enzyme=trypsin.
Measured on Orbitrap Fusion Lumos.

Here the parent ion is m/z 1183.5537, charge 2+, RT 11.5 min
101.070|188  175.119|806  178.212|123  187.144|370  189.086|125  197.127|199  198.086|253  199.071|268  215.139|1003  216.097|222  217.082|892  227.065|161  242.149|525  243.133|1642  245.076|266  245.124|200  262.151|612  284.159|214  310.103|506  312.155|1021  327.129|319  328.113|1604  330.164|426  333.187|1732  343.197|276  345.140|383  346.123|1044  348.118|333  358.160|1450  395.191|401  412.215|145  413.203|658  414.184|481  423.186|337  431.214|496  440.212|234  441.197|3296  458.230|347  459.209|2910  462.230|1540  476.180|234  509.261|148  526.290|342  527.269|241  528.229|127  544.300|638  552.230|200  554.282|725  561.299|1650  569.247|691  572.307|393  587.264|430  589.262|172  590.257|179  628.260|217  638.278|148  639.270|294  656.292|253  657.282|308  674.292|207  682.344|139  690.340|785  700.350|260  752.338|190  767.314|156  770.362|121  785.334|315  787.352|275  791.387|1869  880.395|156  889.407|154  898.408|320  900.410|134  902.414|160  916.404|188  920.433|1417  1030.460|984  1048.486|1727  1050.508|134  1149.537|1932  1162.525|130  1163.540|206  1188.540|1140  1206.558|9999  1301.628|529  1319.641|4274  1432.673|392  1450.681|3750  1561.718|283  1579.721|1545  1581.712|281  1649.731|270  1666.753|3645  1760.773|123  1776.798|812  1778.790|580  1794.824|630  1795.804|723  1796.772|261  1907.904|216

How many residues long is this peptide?
It contains 21 residues.

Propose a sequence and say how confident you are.
* IEDTIQSEMLGTQETEVEASR, 0.99

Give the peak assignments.
101.070 = Imm-Q, 175.119 = y(1), 189.086 = int. DT-CO, 198.086 = int. QS-H2O, 199.071 = int. DT-H2O, 215.139 = a(2), 216.097 = int. QS, 217.082 = int. DT, 227.065 = int. ED-H2O, 242.149 = int. IQ, 243.133 = b(2), 245.076 = int. ED, 245.124 = y(2)-NH3, 262.151 = y(2), 327.129 = int. QSE-H2O, 328.113 = int. EDT-H2O, 330.164 = a(3), 333.187 = y(3), 343.197 = int. TIQ, 345.140 = int. QSE, 346.123 = int. EDT, 358.160 = b(3), 431.214 = a(4), 441.197 = b(4)-H2O, 459.209 = b(4), 462.230 = y(4), 476.180 = int. QSEM, 554.282 = b(5)-H2O, 561.299 = y(5), 682.344 = b(6)-H2O, 690.340 = y(6), 700.350 = b(6), 770.362 = b(7)-NH3, 791.387 = y(7), 898.408 = b(8)-H2O, 902.414 = y(8)-H2O, 920.433 = y(8), 1048.486 = y(9), 1149.537 = y(10), 1188.540 = y(11)-H2O, 1206.558 = y(11), 1301.628 = y(12)-H2O, 1319.641 = y(12), 1432.673 = y(13)-H2O, 1450.681 = y(13), 1561.718 = y(14)-H2O, 1579.721 = y(14), 1649.731 = y(15)-NH3, 1666.753 = y(15), 1776.798 = y(16)-H2O, 1794.824 = y(16), 1907.904 = y(17)

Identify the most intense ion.
The ion y(11) accounts for m/z 1206.558: the last 11 residues (GTQETEVEASR), charge 1+.

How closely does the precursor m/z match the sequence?
theoretical_mz=1183.5550; error=-1.1 ppm.

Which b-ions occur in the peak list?
b2, b3, b4 and b6.

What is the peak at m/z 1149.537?
You are looking at y(10) at m/z 1149.537, which corresponds to the last 10 residues (TQETEVEASR), charge 1+.